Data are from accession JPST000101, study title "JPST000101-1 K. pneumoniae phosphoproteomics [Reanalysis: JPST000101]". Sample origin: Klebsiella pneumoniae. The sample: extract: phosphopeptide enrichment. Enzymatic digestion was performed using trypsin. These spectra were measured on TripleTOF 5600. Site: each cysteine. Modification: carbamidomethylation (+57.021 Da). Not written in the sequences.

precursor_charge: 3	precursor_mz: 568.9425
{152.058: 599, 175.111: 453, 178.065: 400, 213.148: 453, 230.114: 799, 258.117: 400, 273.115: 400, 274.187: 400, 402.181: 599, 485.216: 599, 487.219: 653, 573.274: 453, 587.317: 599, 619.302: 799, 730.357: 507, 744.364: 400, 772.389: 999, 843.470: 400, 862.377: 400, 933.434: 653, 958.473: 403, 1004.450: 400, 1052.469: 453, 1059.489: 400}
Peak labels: 619.30 [y5], 862.38 [y7], 933.43 [y8], 1004.45 [y9], 772.39 [b8], 958.47 [b10], 273.12 [y2-NH3], 730.36 [y13-H2O²⁺]
Matches:
#1 VGACTLVAADQETVDR	likely, 75%
#2 anything else	long shot, 25%
Observed mass: 1703.806 Da